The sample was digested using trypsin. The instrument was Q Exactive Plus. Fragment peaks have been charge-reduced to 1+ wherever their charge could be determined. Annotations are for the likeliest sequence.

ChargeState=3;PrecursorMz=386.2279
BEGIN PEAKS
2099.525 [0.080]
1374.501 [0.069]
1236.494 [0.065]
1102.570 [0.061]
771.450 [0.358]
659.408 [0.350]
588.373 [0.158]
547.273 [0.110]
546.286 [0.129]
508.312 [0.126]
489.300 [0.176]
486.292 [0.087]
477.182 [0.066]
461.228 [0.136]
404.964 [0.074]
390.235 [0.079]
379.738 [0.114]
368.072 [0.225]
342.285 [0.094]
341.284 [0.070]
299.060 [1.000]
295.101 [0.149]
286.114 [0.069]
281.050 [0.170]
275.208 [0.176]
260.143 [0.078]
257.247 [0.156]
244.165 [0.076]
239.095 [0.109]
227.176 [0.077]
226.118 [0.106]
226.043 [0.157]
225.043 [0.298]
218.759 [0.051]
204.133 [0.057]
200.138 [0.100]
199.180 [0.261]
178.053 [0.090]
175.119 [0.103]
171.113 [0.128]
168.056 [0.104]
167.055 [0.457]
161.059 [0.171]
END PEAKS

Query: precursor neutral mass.
Applying (m/z − 1.00728) × 3 yields 1155.662 Da.

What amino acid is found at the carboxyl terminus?
It is lysine (K).

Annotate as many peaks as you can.
275.208 y2
286.114 b3
379.738 y7^2
390.235 y3
489.300 y4
588.373 y5
659.408 y6

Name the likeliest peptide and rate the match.
NGNIVAVVDKK (99%)

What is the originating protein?
Peptidoglycan-binding protein (BKM63_12800, A0A1J7BRU3), residues 495 to 505 (other genes whose proteins hold it: 1).

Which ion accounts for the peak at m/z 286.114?
m/z 286.114 = b3; the first 3 residues (NGN), charge 1+.

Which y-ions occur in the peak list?
y2, y3, y4, y5, y6 and y7.